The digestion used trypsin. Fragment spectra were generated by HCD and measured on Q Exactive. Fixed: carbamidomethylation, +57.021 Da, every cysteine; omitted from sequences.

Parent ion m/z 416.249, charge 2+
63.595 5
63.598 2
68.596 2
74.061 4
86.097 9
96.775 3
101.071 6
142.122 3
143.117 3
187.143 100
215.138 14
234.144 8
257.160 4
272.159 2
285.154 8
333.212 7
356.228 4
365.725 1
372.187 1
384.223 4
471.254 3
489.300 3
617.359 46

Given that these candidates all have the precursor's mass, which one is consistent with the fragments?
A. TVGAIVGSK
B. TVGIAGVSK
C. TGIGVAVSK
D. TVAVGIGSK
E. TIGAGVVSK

E = TIGAGVVSK.

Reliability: 99%
Explained peaks: 74.061 [a1] | 86.097 [imm L/I] | 187.143 [a2] | 215.138 [b2] | 234.144 [y2] | 272.159 [b3] | 285.154 [int. GAGV] | 333.212 [y3] | 365.725 [y8++] | 489.300 [y5] | 617.359 [y7]